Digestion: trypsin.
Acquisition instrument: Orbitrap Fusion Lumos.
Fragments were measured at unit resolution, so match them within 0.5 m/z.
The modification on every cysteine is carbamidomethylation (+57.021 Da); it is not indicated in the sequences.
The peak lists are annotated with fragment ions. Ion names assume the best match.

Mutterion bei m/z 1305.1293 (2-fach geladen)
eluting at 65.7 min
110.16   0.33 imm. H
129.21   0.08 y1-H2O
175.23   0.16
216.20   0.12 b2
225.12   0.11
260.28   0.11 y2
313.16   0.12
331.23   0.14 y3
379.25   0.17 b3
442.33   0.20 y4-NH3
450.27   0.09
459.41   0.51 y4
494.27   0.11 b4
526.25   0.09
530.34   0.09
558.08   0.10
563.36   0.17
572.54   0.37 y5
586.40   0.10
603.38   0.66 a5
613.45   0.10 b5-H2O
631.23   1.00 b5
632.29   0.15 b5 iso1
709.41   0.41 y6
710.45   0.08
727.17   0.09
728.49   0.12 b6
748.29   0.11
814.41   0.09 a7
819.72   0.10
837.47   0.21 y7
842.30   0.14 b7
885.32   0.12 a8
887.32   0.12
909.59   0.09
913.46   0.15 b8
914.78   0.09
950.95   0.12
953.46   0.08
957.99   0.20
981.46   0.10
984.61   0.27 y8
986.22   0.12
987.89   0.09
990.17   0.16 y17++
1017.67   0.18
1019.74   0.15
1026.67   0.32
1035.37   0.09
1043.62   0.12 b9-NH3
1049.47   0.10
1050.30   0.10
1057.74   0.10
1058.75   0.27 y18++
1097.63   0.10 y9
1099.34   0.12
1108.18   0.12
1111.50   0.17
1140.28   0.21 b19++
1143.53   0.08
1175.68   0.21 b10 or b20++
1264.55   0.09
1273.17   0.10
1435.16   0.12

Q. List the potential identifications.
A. TNYDHPNAM[+15.9949]DHSLLFQHLQALK [0.99]